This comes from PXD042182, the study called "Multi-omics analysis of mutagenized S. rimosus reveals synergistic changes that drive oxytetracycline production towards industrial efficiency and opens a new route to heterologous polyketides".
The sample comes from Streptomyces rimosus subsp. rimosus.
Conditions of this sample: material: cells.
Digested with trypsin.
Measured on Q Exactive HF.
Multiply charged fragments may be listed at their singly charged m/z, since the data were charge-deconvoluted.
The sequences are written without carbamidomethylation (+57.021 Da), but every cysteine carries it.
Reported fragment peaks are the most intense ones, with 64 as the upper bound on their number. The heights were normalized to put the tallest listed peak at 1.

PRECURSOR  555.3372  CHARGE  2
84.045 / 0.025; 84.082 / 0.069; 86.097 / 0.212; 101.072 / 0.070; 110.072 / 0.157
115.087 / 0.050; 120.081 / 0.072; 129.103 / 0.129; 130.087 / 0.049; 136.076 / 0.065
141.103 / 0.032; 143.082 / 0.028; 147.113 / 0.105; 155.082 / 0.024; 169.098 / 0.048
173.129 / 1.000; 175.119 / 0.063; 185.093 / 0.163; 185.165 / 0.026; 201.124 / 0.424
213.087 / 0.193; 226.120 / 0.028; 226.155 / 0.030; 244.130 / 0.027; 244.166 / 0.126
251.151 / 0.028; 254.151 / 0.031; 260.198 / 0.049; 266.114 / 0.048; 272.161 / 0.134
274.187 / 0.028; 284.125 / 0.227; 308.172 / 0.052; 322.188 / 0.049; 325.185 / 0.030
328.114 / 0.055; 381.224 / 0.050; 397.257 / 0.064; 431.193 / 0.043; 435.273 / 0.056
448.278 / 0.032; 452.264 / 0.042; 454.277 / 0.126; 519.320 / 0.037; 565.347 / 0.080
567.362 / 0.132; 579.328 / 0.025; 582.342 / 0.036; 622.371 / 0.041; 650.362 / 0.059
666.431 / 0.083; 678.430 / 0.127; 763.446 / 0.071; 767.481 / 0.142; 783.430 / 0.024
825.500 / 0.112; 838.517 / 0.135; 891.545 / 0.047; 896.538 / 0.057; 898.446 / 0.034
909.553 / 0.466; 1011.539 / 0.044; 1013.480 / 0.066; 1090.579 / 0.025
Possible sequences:
1. TVAATVLGHLK: confident
Molecular formula: C50H88N14O14 | Calculated mass: 1108.6604 Da | Backbone bonds with an ion: 9 of 10 | Protein: Orotidine 5'-phosphate decarboxylase (pyrF, A0ABY3ZAD6) | Protein's organism: Streptomyces rimosus
Peak assignments:
| m/z | ion |
|---|---|
| 84.082 | imm K-NH3 |
| 86.097 | imm L/I |
| 110.072 | imm H |
| 115.087 | int AA-CO |
| 129.103 | y1-H2O |
| 130.087 | y1-NH3 |
| 143.082 | int AA |
| 147.113 | y1 |
| 173.129 | a2 |
| 201.124 | b2 |
| 226.120 | int AAT-H2O |
| 244.130 | int AAT |
| 244.166 | a3 |
| 251.151 | int HL |
| 254.151 | b3-H2O |
| 260.198 | y2 |
| 272.161 | b3 |
| 308.172 | int LGH |
| 325.185 | b4-H2O |
| 397.257 | y3 |
| 454.277 | y4 |
| 567.362 | y5 |
| 666.431 | y6 |
| 767.481 | y7 |
| 838.517 | y8 |
| 891.545 | y9-H2O |
| 909.553 | y9 |